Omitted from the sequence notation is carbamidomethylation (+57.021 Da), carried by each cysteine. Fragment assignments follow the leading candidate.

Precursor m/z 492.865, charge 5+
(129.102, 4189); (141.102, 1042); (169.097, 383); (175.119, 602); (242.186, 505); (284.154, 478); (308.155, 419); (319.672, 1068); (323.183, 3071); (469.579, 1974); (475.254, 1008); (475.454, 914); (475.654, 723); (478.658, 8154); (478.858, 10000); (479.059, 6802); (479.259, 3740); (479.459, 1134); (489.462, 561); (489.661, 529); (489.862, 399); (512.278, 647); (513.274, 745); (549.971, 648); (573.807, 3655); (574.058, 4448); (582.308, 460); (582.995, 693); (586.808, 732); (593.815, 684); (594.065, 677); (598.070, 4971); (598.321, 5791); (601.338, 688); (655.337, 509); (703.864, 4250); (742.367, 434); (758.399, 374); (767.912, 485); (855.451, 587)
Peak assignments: 141.102 -> a2, 169.097 -> b2, 175.119 -> y1, 323.183 -> y4 2+, 469.579 -> y10 3+, 478.658 -> y19 5+, 478.858 -> y19 5+ M+1, 479.059 -> y19 5+ M+2, 479.259 -> b13 3+, 489.462 -> precursor-NH3 5+, 489.661 -> precursor-NH3 5+ M+1, 489.862 -> precursor-NH3 5+ M+2, 512.278 -> y11 3+, 513.274 -> y7 2+, 549.971 -> y12 3+, 582.995 -> y13 3+, 586.808 -> y8 2+, 655.337 -> y9 2+, 703.864 -> y10 2+, 767.912 -> y11 2+
Peptide call: APSRNGMVLKPHFHKDWQRR
How sure: confident
Could also be: none in contention
Elemental formula: C109H170N38O26S | Theoretical neutral mass: 2459.2869 Da | Share of listed intensity explained: 58% | Organism: Homo sapiens | Order taken from the database: S3-M7, H14-D16, W17-R19

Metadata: Sample: Homo sapiens. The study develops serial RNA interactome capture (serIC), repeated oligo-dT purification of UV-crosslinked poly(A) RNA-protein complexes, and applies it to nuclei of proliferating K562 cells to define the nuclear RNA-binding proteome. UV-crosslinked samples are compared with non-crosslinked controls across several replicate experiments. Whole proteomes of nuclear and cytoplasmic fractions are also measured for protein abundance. Sample details: strain: K562; material: cytoplasmic fraction; extract: total protein; method: nanoLC-MS/MS Q Exactive Plus, data-dependent; fraction: unfractionated. Cleaved with trypsin. Fragmentation technique: HCD.